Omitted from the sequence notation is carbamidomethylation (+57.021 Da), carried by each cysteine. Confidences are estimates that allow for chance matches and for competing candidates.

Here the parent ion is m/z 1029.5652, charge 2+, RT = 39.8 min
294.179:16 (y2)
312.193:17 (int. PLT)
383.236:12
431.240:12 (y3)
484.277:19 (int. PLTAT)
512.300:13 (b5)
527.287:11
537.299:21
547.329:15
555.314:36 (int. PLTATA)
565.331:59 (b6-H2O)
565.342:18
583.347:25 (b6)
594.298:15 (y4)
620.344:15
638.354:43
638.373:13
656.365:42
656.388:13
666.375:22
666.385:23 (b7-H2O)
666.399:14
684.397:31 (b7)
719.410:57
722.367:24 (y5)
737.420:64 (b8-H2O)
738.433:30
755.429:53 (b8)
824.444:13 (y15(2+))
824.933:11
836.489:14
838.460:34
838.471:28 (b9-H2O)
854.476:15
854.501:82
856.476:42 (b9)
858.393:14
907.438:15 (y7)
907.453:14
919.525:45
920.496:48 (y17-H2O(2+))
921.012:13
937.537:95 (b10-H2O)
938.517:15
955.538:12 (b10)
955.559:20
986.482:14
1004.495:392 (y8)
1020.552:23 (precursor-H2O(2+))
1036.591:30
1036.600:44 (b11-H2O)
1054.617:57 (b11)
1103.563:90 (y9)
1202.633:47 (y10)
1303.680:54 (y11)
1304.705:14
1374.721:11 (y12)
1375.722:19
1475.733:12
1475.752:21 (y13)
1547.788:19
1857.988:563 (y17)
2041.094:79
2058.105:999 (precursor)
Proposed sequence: TVPLTATATVVPGQQYHFK
How sure: very high
PTMs: none; Elemental formula: C95H148N24O27; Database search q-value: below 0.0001; Precursor neutral mass: 2057.116 Da

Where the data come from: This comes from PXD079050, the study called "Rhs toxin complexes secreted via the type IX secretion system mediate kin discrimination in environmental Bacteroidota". The sample was taken from Chryseobacterium nematophagum. Conditions of this sample: material: culture supernatant (secreted proteins); genotype: wild type; time: overnight culture; extract: TCA precipitation. Digestion: trypsin. MS instrument: timsTOF HT.